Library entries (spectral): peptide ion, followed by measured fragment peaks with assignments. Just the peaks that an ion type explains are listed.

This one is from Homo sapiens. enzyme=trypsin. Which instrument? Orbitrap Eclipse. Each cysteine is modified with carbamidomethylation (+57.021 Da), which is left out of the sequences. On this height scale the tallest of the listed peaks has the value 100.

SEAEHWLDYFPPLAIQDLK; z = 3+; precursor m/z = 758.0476
{120.080, 48%} Imm-F; {129.102, 13%} y1-H2O; {136.075, 18%} Imm-Y; {147.113, 7%} y1; {183.149, 11%} internal-PL-CO;
{211.143, 9%} internal-PL; {242.150, 10%} internal-IQ; {260.196, 27%} y2; {282.182, 6%} internal-PLA; {379.233, 6%} internal-PPLA;
{449.274, 16%} y8²⁺; {497.800, 100%} y9²⁺; {554.218, 11%} b5; {638.355, 7%} internal-PLAIQD; {687.398, 10%} y6;
{740.295, 10%} b6; {897.542, 61%} y8; {968.414, 41%} b8; {994.596, 79%} y9; {1103.486, 8%} a9;
{1131.478, 48%} b9; {1278.545, 42%} b10
ID confidence: almost certain

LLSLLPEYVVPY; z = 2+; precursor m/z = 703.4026
{136.075, 3%} Imm-Y; {173.127, 1%} internal-LS-CO; {182.081, 4%} y1; {197.129, 1%} internal-VP; {199.180, 6%} a2;
{201.124, 2%} internal-LS; {227.102, 4%} internal-PE; {227.175, 6%} b2; {263.141, 1%} internal-YV; {279.134, 100%} y2;
{296.197, 7%} b3-H2O; {314.208, 9%} b3; {378.204, 4%} y3; {390.166, 10%} internal-PEY; {399.298, 3%} a4;
{409.281, 8%} b4-H2O; {427.292, 10%} b4; {489.235, 20%} internal-PEYV; {512.378, 2%} a5; {522.367, 2%} b5-H2O;
{540.377, 4%} b5; {588.304, 14%} internal-PEYVV; {685.357, 2%} internal-PEYVVP; {766.473, 2%} b7; {911.530, 1%} b8-H2O;
{929.539, 3%} b8; {1010.594, 1%} b9-H2O; {1028.603, 3%} b9
ID confidence: almost certain

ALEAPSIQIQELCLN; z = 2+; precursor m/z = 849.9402
{133.060, 48%} y1; {157.133, 52%} a2; {185.127, 68%} b2; {229.119, 36%} y2-NH3; {314.170, 100%} b3;
{371.189, 48%} internal-IQE; {385.204, 57%} b4; {406.176, 55%} y3; {539.317, 48%} internal-PSIQI; {569.298, 36%} b6;
{664.369, 36%} b7-H2O; {682.372, 60%} b7; {923.517, 95%} b9; {1051.560, 54%} b10; {1180.623, 83%} b11;
{1293.705, 43%} b12; {1436.731, 39%} b13-NH3
ID confidence: almost certain